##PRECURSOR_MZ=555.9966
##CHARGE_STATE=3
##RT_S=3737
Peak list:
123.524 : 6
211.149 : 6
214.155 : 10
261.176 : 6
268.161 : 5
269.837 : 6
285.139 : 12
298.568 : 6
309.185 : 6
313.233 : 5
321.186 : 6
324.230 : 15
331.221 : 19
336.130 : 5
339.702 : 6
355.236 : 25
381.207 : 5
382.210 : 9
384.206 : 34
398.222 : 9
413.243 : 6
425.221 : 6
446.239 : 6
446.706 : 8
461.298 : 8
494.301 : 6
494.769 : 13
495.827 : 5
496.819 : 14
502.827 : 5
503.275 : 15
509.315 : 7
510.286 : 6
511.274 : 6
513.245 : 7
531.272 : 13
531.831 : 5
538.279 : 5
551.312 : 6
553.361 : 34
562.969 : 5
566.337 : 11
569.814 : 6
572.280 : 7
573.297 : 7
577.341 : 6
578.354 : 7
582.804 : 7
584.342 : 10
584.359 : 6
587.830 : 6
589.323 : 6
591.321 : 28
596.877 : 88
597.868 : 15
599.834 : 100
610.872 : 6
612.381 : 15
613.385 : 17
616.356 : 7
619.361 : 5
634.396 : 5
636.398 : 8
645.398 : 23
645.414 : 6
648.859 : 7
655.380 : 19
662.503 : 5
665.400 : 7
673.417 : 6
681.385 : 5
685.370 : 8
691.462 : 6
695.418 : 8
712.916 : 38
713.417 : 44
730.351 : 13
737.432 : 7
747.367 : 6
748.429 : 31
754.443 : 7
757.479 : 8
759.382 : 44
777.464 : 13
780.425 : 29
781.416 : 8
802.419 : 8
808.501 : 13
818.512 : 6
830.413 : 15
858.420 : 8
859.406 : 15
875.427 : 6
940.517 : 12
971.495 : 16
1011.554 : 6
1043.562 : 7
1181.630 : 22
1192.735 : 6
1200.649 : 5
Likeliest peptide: [Carbamidomethyl]-IALLPLLQAETDRR
Reliability: high, 90%
PTMs: carbamidomethylation on the N-terminus | Chemical formula: C73H128N22O22 | Error: +6.4 ppm | Matched intensity: 33% | Species: Homo sapiens | Measured neutral mass: 1664.968 Da
Fragment ions: y_2 at 331.221, y_3 at 446.239, y_6 at 747.367, y_7 at 875.427, y_8 2+ at 494.769, y_9 2+ at 551.312, y_10 2+ at 599.834, y_12 2+ at 712.916, y_13 2+ at 748.429, b_3 at 355.236, y_6-NH3 at 730.351, y_7-NH3 at 858.420, y_8-NH3 at 971.495, y_10-NH3 at 1181.630, y_10-NH3 2+ at 591.321, b_13-H2O 2+ at 737.432, a_2 at 214.155, internal LLP at 324.230, y_12 2+ M+1 at 713.417

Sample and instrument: Species of origin: Homo sapiens. Proteolysis was carried out with trypsin.